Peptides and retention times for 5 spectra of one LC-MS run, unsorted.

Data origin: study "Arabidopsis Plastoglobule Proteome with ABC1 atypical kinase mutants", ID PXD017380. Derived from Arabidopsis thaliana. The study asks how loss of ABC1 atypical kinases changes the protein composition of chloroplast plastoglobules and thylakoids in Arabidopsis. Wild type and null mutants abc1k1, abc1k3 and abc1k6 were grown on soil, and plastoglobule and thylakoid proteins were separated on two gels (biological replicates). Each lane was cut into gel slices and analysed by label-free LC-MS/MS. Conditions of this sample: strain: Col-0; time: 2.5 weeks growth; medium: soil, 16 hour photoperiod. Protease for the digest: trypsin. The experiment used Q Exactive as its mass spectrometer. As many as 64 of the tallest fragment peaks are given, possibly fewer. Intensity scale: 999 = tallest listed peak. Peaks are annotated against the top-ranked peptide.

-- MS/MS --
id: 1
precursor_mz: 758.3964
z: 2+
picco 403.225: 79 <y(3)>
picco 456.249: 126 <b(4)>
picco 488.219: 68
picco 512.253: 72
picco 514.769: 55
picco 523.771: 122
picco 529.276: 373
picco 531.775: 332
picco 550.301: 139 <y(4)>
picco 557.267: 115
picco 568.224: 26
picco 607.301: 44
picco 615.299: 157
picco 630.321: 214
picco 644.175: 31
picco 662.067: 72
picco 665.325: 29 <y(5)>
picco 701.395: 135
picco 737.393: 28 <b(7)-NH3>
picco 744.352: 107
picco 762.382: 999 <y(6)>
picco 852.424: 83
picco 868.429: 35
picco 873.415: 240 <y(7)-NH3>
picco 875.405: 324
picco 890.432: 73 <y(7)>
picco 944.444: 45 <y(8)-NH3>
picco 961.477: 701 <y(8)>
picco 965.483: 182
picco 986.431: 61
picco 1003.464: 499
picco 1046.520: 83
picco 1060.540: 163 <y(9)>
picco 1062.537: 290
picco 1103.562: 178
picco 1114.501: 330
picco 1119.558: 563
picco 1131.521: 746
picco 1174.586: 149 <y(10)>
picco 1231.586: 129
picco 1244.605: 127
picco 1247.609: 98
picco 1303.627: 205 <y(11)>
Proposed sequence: VLENVAQPDFQQK [0.99]
Retention time: 31.6 min

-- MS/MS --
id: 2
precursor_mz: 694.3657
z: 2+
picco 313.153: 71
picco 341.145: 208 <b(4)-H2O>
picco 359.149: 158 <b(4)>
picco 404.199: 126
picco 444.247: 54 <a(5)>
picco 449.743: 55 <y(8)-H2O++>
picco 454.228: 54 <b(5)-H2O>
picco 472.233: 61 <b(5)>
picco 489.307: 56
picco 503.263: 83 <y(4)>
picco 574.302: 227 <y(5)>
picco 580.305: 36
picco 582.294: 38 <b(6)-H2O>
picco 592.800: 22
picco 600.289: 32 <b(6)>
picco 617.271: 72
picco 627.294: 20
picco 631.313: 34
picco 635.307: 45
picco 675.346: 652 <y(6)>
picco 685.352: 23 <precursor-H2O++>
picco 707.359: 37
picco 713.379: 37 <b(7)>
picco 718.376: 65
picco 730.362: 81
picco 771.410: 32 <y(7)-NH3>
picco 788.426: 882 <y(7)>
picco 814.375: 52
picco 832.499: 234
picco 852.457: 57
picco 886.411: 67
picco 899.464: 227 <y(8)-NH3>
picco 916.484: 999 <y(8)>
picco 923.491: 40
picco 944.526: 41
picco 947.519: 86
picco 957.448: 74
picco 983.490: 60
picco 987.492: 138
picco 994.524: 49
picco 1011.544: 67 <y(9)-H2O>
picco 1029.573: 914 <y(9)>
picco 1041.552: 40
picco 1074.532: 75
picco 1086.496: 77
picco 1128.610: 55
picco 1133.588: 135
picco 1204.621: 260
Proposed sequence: DGSVLQLTAVDNR [0.99]
Retention time: 36.3 min

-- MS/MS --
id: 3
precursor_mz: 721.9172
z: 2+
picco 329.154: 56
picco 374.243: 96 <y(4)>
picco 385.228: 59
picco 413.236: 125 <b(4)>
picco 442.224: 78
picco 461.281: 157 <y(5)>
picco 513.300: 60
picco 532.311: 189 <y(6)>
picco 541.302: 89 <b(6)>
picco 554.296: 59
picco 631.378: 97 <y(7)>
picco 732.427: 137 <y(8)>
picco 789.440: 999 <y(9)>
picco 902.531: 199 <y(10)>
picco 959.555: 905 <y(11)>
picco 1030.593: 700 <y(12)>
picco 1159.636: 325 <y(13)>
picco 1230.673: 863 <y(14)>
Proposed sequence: LVAEAGIGTVASGVAK [0.99]
Retention time: 33.2 min

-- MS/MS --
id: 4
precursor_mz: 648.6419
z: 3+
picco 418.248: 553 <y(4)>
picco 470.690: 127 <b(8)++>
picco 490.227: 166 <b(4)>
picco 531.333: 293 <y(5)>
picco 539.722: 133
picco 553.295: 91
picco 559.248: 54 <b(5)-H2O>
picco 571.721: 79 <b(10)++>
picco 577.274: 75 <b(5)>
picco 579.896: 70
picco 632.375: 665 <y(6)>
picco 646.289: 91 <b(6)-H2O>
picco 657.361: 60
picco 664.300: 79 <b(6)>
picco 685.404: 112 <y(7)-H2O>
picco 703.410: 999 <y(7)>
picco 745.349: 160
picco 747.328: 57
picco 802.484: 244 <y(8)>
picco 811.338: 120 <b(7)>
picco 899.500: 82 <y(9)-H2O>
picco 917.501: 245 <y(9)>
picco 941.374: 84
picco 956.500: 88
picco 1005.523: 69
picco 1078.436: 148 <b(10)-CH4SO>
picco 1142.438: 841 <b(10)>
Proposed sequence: KDM[+15.9949]VSSM[+15.9949]ESDVATIGSVR [0.99]
Retention time: 29.1 min

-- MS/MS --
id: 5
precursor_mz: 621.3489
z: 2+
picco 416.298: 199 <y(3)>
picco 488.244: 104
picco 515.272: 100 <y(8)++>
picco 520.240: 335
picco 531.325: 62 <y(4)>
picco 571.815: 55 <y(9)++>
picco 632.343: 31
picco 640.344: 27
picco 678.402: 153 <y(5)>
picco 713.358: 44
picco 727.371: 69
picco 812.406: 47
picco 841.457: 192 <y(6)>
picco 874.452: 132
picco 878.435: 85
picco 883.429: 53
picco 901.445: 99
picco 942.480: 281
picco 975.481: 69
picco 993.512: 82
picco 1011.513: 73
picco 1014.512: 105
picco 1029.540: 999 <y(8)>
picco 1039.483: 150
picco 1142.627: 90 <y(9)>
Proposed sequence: VLSTYFDIRK [0.99]
Retention time: 33.1 min